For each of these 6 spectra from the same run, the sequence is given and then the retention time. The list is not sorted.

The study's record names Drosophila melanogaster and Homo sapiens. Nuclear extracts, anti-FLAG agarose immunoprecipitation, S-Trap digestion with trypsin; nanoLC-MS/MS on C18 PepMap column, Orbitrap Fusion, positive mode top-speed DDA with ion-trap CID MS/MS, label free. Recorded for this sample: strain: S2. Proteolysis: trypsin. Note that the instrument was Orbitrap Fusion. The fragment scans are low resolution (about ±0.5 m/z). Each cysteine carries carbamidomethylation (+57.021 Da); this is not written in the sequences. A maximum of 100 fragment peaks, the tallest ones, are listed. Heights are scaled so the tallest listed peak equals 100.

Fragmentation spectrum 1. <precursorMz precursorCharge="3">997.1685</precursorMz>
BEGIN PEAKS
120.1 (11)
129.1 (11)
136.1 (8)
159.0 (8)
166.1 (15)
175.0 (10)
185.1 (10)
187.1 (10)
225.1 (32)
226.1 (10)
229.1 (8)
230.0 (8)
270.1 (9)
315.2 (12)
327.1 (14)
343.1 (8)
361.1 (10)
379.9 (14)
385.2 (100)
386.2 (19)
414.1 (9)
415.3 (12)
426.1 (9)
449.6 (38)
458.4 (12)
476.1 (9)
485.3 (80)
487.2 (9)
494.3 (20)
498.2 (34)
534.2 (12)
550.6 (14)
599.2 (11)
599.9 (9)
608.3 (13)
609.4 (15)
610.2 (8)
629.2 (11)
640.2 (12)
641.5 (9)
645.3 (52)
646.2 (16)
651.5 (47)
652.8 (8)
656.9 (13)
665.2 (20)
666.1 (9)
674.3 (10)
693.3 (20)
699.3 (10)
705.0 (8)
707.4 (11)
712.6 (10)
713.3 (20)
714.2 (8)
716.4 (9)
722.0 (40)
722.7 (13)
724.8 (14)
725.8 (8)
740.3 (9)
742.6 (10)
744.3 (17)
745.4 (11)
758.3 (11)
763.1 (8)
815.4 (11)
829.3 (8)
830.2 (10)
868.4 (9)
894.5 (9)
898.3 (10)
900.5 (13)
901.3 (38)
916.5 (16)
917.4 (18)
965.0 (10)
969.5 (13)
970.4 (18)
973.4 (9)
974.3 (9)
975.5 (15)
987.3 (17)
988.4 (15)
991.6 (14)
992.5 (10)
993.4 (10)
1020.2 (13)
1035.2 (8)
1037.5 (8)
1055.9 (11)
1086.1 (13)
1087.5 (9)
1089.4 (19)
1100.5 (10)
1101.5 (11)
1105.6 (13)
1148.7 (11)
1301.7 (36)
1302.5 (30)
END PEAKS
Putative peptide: HSPPPLEASALDNIVM[Oxidation]PDNCAVFLPLR, 99%
Fragment annotation: 175.0: y1; 385.2: y3; 498.2: y4; 645.3: y5; 744.3: y6; 815.4: y7; 975.5: y8; 1089.4: y9; 1301.7: y11; 651.5: y11++; 1037.5: y18++; 225.1: b2; 629.2: b6; 315.2: b6++; 758.3: b7; 829.3: b8; 415.3: b8++; 987.3: b10; 494.3: b10++; 1100.5: b11; 608.3: b12++; 665.2: b13++; 722.0: b14++; 270.1: y2-H2O; 740.3: b7-H2O; 898.3: b9-H2O; 969.5: b10-H2O; 120.1: imm. F; 386.2: y3 isotope; 646.2: y5 isotope; 1302.5: y11 isotope
Elution time: 33.1 minutes

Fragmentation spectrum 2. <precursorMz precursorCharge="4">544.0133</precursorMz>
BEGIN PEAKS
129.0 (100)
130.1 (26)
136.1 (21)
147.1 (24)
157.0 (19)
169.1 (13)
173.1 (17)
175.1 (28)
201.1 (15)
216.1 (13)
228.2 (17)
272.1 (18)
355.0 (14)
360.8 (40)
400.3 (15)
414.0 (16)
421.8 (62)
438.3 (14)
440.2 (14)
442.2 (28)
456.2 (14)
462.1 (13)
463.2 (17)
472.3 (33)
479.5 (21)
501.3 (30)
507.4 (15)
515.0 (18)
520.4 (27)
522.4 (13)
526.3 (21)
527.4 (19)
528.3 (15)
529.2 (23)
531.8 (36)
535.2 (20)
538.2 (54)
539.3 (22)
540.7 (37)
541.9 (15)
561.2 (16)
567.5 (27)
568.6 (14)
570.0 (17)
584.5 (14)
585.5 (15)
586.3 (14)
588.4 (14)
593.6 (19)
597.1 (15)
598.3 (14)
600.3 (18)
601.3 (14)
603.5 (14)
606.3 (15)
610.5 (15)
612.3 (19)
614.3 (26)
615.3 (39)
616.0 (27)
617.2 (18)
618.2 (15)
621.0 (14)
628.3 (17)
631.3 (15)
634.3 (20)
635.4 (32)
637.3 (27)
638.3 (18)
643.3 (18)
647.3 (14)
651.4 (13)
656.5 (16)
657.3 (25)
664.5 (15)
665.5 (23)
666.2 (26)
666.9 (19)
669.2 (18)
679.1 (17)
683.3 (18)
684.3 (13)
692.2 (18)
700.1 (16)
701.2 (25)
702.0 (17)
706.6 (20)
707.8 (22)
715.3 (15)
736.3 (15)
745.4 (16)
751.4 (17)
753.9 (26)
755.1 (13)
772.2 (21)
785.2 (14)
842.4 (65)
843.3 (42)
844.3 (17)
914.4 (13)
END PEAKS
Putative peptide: SSNHTSSAAGSENTPMLTKPR, 99%
Fragment annotation: 272.1: y2; 400.3: y3; 501.3: y4; 745.4: y6; 842.4: y7; 421.8: y7++; 472.3: y8++; 637.3: y11++; 701.2: b7; 772.2: b8; 616.0: b13++; 157.0: b2-H2O or y1-H2O; 175.1: y1 or b2; 614.3: y5 or b6; 666.2: b14++ or y12++
Elution time: 11.3 minutes

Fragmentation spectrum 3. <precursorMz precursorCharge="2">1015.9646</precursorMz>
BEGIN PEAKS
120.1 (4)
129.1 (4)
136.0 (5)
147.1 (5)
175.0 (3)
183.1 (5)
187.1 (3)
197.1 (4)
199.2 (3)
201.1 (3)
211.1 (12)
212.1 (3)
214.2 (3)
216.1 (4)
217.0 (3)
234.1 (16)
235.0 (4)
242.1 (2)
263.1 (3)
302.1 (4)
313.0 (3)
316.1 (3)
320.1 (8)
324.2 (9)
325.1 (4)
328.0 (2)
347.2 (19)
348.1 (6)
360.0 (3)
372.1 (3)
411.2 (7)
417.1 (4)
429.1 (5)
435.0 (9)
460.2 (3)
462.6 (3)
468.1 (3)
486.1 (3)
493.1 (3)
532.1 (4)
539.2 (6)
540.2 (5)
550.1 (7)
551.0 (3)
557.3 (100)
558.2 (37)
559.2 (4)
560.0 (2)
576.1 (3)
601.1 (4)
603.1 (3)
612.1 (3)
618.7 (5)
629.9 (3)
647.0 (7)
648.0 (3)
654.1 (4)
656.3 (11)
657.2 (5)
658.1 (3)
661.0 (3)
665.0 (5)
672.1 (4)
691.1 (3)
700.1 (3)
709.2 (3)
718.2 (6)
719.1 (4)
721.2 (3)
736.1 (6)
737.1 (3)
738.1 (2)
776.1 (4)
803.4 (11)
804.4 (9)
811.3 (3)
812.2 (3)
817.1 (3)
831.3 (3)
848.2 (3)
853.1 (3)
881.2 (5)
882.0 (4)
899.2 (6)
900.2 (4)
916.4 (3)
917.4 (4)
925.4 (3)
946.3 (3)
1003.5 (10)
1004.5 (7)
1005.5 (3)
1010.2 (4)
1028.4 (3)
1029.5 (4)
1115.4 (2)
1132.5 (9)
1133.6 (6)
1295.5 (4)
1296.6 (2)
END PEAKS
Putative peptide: DGM[Oxidation]DDDAYESIFVPIISK, 99%
Fragment annotation: 147.1: y1; 234.1: y2; 347.2: y3; 460.2: y4; 557.3: y5; 656.3: y6; 803.4: y7; 916.4: y8; 1003.5: y9; 1132.5: y10; 320.1: b3; 435.0: b4; 550.1: b5; 665.0: b6; 736.1: b7; 899.2: b8; 1028.4: b9; 539.2: y5-H2O; 302.1: b3-H2O; 532.1: b5-H2O; 647.0: b6-H2O; 718.2: b7-H2O; 881.2: b8-H2O; 1010.2: b9-H2O; 120.1: imm. F; 136.0: imm. Y; 551.0: b5 isotope; 558.2: y5 isotope; 648.0: b6-H2O isotope; 657.2: y6 isotope; 737.1: b7 isotope; 882.0: b8-H2O isotope; 900.2: b8 isotope; 1004.5: y9 isotope; 1133.6: y10 isotope
Elution time: 35.7 minutes

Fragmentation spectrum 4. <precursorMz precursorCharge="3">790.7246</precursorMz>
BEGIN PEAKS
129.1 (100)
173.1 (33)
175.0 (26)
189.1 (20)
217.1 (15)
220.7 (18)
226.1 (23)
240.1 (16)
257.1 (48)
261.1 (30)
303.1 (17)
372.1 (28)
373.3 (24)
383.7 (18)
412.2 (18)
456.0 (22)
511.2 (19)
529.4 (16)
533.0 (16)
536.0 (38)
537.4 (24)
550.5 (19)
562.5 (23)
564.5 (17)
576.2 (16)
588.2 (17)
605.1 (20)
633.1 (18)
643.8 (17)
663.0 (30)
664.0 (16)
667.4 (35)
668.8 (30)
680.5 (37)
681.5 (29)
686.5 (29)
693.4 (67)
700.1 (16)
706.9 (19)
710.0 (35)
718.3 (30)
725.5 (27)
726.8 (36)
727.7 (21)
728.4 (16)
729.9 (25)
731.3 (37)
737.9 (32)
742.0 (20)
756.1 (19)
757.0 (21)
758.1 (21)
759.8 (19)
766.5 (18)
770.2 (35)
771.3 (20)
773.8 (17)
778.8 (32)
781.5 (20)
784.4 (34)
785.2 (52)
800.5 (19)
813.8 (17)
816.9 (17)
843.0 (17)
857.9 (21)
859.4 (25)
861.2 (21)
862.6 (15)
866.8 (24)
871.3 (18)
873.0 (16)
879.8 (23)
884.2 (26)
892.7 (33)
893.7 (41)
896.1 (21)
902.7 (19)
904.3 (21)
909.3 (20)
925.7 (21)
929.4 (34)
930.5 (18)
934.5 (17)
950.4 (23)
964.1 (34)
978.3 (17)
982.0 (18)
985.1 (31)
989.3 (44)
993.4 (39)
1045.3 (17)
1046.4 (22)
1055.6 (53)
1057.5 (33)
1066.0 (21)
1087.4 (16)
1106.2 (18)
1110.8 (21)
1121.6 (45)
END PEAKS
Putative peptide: KKEDDDEKPYHTINAPVENK, 99%
Fragment annotation: 261.1: y2; 756.1: y13++; 993.4: y17++; 1057.5: y18++; 1121.6: y19++; 257.1: b2; 731.3: b6; 693.4: b11++; 800.5: b13++; 892.7: b15++; 1055.6: b18++; 372.1: y3-H2O; 240.1: b2-NH3; 129.1: y1-H2O or b2++
Elution time: 10.7 minutes

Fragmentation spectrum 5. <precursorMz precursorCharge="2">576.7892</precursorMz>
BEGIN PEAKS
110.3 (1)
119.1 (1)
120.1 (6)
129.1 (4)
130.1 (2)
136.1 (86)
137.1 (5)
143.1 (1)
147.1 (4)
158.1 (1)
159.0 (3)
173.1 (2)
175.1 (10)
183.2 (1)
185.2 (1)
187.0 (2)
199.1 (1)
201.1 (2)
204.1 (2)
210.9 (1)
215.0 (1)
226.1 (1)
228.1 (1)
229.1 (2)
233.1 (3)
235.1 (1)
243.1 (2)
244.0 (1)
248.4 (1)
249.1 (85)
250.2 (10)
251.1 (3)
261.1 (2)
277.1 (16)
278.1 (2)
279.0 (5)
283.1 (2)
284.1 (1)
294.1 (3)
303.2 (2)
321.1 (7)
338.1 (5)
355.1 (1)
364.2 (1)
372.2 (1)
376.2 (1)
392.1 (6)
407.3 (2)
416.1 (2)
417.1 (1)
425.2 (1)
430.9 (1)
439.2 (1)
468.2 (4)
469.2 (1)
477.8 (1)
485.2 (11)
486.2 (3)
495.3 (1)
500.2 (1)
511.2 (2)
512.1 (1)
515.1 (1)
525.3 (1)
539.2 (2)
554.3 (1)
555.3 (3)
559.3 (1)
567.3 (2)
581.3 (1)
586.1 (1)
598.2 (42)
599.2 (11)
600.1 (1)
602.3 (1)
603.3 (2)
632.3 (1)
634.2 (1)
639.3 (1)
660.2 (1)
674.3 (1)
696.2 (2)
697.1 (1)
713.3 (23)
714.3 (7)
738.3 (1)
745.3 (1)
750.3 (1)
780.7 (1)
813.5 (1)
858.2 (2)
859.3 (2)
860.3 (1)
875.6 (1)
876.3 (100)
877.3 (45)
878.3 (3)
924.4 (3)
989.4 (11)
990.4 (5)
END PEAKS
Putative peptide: YIYDLFYR, 99%
Fragment annotation: 175.1: y1; 338.1: y2; 485.2: y3; 598.2: y4; 713.3: y5; 876.3: y6; 989.4: y7; 277.1: b2; 321.1: y2-NH3; 468.2: y3-NH3; 696.2: y5-NH3; 859.3: y6-NH3; 249.1: a2; 120.1: imm. F; 469.2: y3-NH3 isotope; 486.2: y3 isotope; 599.2: y4 isotope; 714.3: y5 isotope; 877.3: y6 isotope; 990.4: y7 isotope
Elution time: 28.4 minutes

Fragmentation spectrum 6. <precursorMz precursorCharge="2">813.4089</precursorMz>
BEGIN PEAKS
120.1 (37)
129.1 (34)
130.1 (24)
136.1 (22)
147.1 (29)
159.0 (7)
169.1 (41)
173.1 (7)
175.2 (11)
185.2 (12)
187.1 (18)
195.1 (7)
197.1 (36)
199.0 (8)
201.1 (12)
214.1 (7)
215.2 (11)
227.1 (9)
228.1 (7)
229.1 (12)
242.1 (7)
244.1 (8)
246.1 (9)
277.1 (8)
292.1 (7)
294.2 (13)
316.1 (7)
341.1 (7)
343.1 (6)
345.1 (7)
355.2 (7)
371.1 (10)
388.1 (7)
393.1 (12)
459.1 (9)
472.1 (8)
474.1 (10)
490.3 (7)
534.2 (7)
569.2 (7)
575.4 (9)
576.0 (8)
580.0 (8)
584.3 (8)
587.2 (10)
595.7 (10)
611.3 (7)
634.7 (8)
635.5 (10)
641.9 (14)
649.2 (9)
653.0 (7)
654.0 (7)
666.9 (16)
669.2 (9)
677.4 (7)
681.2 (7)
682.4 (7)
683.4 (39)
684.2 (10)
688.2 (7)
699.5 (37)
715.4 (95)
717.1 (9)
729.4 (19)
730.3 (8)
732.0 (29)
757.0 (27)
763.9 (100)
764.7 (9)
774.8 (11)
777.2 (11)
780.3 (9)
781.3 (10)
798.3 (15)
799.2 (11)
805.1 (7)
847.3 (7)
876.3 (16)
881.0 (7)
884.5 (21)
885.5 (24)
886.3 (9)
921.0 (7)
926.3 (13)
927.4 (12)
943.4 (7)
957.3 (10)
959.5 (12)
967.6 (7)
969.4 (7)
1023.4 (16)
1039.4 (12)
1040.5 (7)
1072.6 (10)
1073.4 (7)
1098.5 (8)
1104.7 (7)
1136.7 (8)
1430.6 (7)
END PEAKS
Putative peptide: IDDDQLKEFEFVK, 99%
Fragment annotation: 147.1: y1; 246.1: y2; 393.1: y3; 669.2: y5; 798.3: y6; 926.3: y7; 1039.4: y8; 584.3: y9++; 641.9: y10++; 699.5: y11++; 757.0: y12++; 229.1: b2; 459.1: b4; 587.2: b5; 957.3: b8; 129.1: y1-H2O; 780.3: y6-H2O; 781.3: y6-NH3; 569.2: b5-H2O; 201.1: a2; 316.1: a3; 120.1: imm. F; 1040.5: y8 isotope
Elution time: 25.3 minutes